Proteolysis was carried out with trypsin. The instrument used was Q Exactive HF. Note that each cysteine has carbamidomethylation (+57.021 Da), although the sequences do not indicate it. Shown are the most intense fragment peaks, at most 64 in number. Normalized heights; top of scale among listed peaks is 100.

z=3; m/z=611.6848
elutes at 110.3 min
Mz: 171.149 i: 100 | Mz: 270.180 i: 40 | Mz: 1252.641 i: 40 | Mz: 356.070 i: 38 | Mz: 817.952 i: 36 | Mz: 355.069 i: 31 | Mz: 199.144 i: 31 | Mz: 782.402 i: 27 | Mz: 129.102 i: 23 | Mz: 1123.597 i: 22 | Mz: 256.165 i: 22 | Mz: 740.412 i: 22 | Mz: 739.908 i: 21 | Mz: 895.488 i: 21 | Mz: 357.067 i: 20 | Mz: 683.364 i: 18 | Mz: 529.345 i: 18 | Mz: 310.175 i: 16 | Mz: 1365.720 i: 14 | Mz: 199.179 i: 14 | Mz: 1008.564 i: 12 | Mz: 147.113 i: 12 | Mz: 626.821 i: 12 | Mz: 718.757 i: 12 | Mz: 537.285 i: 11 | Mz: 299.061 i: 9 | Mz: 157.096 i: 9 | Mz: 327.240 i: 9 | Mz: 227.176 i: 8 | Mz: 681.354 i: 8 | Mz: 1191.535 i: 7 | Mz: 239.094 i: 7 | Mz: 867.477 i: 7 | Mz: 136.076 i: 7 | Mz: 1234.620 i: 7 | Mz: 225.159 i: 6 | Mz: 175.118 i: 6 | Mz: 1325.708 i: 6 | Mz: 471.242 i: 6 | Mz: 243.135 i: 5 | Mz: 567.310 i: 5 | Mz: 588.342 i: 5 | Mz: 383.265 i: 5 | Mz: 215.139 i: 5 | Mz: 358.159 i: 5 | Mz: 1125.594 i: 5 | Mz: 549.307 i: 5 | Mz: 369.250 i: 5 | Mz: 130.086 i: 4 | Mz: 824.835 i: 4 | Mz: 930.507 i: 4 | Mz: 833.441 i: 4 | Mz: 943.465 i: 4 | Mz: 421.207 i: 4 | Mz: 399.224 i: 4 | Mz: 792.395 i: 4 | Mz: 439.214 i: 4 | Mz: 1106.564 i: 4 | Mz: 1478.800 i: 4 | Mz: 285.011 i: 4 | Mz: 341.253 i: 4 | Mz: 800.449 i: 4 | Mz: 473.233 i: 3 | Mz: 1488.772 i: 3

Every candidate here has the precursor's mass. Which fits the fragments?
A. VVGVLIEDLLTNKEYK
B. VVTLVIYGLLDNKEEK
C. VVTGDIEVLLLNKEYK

Answer: A

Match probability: 99%
Annotation: 129.102 y1-H2O, 130.086 y1-NH3, 136.076 immonium Y, 147.113 y1, 157.096 internal VG, 171.149 a2, 199.144 b2, 199.179 internal LI-CO, 215.139 internal LT, 227.176 internal LI, 243.135 internal IE, 256.165 b3, 270.180 internal GVL, 310.175 y2, 358.159 internal IED, 369.250 internal VGVL, 383.265 internal GVLI, 421.207 y3-H2O, 439.214 y3, 471.242 internal LIED, 473.233 internal TNKE, 549.307 y4-H2O, 567.310 y4, 626.821 y10++, 681.354 y5, 683.364 y11++, 739.908 y12++, 740.412 y12++ 13C, 782.402 y6, 817.952 y14++, 867.477 y15++, 895.488 y7, 1008.564 y8, 1106.564 y9-NH3, 1123.597 y9, 1234.620 y10-H2O, 1252.641 y10, 1365.720 y11, 1478.800 y12